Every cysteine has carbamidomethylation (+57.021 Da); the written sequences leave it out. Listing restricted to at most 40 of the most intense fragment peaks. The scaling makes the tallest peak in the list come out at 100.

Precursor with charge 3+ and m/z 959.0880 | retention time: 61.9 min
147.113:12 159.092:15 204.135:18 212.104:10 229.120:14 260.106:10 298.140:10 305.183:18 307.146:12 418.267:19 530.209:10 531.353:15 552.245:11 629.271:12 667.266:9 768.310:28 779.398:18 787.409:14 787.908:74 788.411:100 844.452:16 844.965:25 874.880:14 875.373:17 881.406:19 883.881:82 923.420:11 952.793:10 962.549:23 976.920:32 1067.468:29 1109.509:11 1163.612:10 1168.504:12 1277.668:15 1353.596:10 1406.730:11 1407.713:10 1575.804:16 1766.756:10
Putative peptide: VCNSSVYLWPNSDANTGELTDSSACK
Certainty: 0.90
Calculated monoisotopic mass: 2874.2436 Da | Explained intensity: 46% | Source protein: Ufm1-specific protease 2 (Ufsp2, Q99K23) | Location: 49-74 | Species: Mus musculus | Precursor neutral mass: 2874.242 Da | Order not fixed by the main ion series: V1-C2, N3-L8, P10-D13, A14-N15, G17-E18, S22-A24
Identified fragments: y1 = 147.11 | y2 = 307.15 | y5 = 552.25 | y6 = 667.27 | y7 = 768.31 | y8 = 881.41 | y10 = 1067.47 | y11 = 1168.50 | y13 = 1353.60 | y17 = 1766.76 | y17(2+) = 883.88 | y18(2+) = 976.92 | b2 = 260.11 | b8 = 923.42 | b9 = 1109.51 | y17-H2O(2+) = 874.88 | y17-NH3(2+) = 875.37 | b5-H2O = 530.21 | b6-H2O = 629.27 | internal PN = 212.10 | immonium W = 159.09

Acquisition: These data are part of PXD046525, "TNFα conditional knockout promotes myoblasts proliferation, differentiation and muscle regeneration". The material is from Mus musculus. Experimental condition: material: primary myoblasts; genotype: floxed control (Tnf flox); time: 2 days differentiation; extract: cytoplasmic protein fraction. Digestion protease: trypsin. How were the spectra acquired? On Orbitrap Exploris 480, using HCD.